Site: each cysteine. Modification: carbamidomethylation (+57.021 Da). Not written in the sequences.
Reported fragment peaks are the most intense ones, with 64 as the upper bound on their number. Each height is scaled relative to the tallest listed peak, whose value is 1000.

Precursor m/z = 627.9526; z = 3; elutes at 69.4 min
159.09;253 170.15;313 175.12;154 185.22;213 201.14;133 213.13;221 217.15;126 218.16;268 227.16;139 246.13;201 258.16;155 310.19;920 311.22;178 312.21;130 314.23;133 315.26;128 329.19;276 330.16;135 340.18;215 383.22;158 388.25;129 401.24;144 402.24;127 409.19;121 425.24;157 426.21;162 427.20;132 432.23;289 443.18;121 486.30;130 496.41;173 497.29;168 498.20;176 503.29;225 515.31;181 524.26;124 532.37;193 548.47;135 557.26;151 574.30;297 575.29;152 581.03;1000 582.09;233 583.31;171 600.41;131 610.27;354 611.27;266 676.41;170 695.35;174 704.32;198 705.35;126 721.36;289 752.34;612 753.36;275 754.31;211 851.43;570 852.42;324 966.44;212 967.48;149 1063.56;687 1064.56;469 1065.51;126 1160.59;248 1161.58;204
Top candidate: NMWAAFPPDVGGNVDYK isolated at M+1
Match probability: 35%
Could also be: something else, 65%
Measured neutral mass: 1880.836 Da (M+1 peak)
Marked peaks: y2 310.19; y3 425.24; y3^2+ 213.13; y4 524.26; y6 695.35; y7 752.34; y8 851.43; y8^2+ 426.21; y9 966.44; y10 1063.56; y10^2+ 532.37; y11 1160.59; y11^2+ 581.03; b2 246.13; b3 432.23; b4 503.29; b5 574.30; b6 721.36; b5-NH3 557.26; b6-NH3 704.32; a2 218.16; W immonium 159.09; y7 isotope 753.36; y8 isotope 852.42; y9 isotope 967.48; y10 isotope 1064.56; y11 isotope 1161.58

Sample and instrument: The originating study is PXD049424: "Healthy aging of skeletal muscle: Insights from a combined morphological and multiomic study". The sample was sourced from Homo sapiens. Conditions of this sample: material: skeletal muscle biopsy; clinical group: healthy (no neuromuscular disorder); extract: whole tissue protein lysate, tryptic digest. Enzyme: trypsin. Instrument = Orbitrap Fusion Lumos; fragmentation = HCD. Fragment masses are of low resolution, good to about 0.5 m/z.